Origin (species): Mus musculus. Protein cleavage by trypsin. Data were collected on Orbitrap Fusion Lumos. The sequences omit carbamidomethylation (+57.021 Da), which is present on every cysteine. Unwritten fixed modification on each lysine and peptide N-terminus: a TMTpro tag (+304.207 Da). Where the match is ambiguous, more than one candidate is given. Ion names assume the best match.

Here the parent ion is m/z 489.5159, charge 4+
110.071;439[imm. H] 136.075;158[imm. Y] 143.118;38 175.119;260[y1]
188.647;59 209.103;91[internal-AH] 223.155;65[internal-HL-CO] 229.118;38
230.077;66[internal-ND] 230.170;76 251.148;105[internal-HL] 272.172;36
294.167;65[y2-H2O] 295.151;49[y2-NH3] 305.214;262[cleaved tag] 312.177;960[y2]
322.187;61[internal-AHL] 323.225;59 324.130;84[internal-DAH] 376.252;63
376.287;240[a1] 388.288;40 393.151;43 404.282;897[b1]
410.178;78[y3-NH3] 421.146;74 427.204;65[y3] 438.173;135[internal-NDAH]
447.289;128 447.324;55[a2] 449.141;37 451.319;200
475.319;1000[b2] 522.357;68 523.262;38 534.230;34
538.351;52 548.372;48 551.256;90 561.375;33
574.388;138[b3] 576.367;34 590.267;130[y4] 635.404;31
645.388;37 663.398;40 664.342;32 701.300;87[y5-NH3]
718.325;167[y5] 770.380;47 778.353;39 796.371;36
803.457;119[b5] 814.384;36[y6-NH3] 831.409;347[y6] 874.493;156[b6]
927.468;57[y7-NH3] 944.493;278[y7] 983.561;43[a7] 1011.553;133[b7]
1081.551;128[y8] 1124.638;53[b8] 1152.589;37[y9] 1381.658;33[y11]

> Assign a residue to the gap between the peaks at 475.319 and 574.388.
That is a gap of 99.069, so it matches valine (V) (residue mass 99.068).

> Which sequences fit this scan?
VAVNDAHLLQYN(+0.98)HR
Posterior probability: 99%
Next best: none close

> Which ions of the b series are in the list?
b1, b2, b3, b5, b6, b7 and b8.

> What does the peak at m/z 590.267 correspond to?
The signal at m/z 590.267 corresponds to y4, namely the last 4 residues (YNHR), charge 1+.

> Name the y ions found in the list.
y1, y2, y3, y4, y5, y6, y7, y8, y9 and y11.